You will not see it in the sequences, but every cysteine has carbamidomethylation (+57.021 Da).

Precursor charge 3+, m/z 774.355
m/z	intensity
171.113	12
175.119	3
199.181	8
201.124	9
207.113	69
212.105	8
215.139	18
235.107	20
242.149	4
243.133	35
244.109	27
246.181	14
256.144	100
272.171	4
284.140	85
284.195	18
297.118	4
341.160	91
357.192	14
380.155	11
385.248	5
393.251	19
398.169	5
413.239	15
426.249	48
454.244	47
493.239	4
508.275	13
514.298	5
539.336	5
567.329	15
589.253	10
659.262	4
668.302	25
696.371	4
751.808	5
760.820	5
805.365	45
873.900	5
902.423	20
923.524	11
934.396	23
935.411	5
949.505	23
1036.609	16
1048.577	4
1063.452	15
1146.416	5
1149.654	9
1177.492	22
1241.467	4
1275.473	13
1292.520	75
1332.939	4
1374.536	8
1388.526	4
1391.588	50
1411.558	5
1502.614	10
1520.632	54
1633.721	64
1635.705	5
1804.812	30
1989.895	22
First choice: AYPWGIIEVDNEEHCDFVK
Reliability: 0.99
Calculated mass: 2320.0470 Da; Intensity explained: 80%; Backbone bonds with an ion: 16 of 18; Precursor neutral mass: 2320.043 Da; Residues the ladder does not order: A1-Y2, V18-K19
Fragment assignments:
  256.14 internal-PW-CO
  341.16 internal-PWG
  284.14 internal-PW
  1292.52 y10
  207.11 a2
  1633.72 y13
  1520.63 y12
  1391.59 y11
  454.24 internal-PWGI
  805.37 y6
  243.13 internal-IE
  244.11 internal-WG
  668.30 y5
  934.40 y7
  1989.90 y16
  1177.49 y9
  902.42 y15²⁺
  235.11 b2
  393.25 y3
  215.14 internal-IE-CO
  284.20 internal-GII
  567.33 internal-PWGII
  413.24 internal-GIIE
  1063.45 y8
  357.19 internal-WGI
  246.18 y2
  508.28 y4
  171.11 internal-GI
  1502.61 y12-H2O
  589.25 y9²⁺
  873.90 y14²⁺
  760.82 y12²⁺
  751.81 y12-H2O²⁺
  696.37 internal-PWGIIE

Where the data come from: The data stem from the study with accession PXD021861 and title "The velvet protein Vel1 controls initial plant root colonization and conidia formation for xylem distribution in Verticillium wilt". This one is from Verticillium dahliae JR2. Recorded for this sample: strain: JR2; material: mycelium; medium: potato dextrose medium; time: 72 h growth; extract: GFP-Trap affinity pull-down. Peptides were generated by digestion with trypsin. Measured on Q Exactive HF. Fragment m/z values are singly charged equivalents where a charge could be assigned, and as recorded otherwise.